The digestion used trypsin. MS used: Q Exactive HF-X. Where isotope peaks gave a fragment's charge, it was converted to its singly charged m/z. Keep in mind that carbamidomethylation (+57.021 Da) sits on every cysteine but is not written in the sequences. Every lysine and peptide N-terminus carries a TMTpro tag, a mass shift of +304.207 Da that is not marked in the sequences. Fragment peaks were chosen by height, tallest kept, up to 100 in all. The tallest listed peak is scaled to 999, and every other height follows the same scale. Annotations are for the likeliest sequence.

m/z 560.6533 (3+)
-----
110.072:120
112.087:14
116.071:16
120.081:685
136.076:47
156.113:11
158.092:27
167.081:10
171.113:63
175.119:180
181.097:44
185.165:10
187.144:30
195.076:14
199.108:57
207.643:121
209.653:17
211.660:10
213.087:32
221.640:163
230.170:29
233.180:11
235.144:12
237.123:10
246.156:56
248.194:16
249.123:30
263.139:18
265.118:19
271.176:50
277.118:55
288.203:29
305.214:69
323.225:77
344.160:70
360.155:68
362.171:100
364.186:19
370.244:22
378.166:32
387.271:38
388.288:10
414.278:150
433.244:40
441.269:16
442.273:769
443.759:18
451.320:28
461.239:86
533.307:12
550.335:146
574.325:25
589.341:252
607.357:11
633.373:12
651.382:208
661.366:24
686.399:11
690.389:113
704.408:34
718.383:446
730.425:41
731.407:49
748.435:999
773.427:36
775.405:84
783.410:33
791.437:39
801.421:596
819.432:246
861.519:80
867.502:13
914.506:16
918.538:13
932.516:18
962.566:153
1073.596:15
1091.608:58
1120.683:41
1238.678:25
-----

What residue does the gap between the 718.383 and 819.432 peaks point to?
Spacing 101.049 -> threonine (T), residue mass 101.048.

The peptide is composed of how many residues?
Residue count: 11.

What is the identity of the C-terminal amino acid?
Arginine, i.e. R.

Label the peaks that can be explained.
175.12: y1; 288.20: y2; 387.27: y3; 550.34: y4; 651.38: y5; 748.44: y6; 861.52: y7; 962.57: y8; 1091.61: y9; 1238.68: y10; 442.27: b1; 221.64: b1^2; 589.34: b2; 718.38: b3; 819.43: b4; 932.52: b5; 158.09: y1-NH3; 271.18: y2-NH3; 370.24: y3-NH3; 533.31: y4-NH3; 633.37: y5-H2O; 730.43: y6-H2O; 731.41: y6-NH3; 1073.60: y9-H2O; 801.42: b4-H2O; 914.51: b5-H2O; 414.28: a1; 690.39: a3; 791.44: a4; 171.11: int(PT-CO); 181.10: int(PT-H2O); 199.11: int(PT); 235.14: int(YV-CO); 237.12: int(TY-CO); 249.12: int(FE-CO); 263.14: int(YV); 265.12: int(TY); 277.12: int(FE); 344.16: int(PTY-H2O); 360.16: int(FET-H2O); 362.17: int(PTY); 364.19: int(TYV); 378.17: int(FET); 461.24: int(PTYV); 574.33: int(PTYVI); 110.07: imm H; 112.09: imm R-NH3; 120.08: imm F; 136.08: imm Y; 305.21: intact tag

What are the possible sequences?
HFETLPTYVIR
Estimated probability: 99%

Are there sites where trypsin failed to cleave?
There are none.

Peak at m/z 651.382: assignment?
The signal at m/z 651.382 is annotated y5: the last 5 residues (TYVIR), charge 1+.

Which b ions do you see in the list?
b1, b2, b3, b4 and b5.

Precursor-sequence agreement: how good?
theoretical_mz=560.6529; error=+0.8 ppm.